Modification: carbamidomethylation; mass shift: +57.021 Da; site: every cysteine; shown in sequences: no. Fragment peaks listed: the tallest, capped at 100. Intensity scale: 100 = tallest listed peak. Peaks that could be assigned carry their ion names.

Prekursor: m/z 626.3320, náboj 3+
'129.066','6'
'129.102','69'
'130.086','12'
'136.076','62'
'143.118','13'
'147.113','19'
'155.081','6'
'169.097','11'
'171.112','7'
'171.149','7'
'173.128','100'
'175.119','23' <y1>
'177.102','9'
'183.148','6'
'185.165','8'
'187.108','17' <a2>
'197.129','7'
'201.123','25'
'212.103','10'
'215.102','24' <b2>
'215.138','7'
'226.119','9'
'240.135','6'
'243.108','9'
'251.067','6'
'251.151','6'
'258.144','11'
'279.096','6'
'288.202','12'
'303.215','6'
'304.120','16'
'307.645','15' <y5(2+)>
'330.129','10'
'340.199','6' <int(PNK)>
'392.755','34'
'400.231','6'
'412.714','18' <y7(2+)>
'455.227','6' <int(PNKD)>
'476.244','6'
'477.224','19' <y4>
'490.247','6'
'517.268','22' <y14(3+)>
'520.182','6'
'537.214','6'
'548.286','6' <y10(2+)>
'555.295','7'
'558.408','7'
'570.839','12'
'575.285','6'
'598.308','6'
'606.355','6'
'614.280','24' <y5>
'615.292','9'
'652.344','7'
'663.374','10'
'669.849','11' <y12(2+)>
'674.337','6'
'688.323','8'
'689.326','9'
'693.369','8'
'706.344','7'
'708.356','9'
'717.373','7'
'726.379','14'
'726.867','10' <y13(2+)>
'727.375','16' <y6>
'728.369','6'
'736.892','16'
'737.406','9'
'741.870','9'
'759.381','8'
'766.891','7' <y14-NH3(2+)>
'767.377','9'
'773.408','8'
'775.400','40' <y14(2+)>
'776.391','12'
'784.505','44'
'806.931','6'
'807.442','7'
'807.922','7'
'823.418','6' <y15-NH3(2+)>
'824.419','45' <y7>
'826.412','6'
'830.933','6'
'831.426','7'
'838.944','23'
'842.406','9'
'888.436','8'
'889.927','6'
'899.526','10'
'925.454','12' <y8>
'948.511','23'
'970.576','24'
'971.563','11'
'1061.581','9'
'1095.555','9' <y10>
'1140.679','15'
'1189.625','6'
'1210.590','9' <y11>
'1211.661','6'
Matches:
#1 VDIPNKDGLTPLHCAAR: probable
Modified residues: only the fixed ones; Elemental formula: C80H133N25O25S; Theoretical neutral mass: 1875.9625 Da; Precursor error: +6.2 ppm; Bond coverage: 12 of 16; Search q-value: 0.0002; Precursor neutral mass: 1875.974 Da; Stretches of unproven order: V1-D2, G8-L9, C14-A16

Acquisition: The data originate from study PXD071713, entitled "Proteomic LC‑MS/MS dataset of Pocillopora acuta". The sample material stems from Pocillopora acuta. The sample: material: whole larvae (pool of 10); time: stage 4 settler. Proteolytic enzyme: trypsin. Instrument = Q Exactive HF; fragmentation = HCD.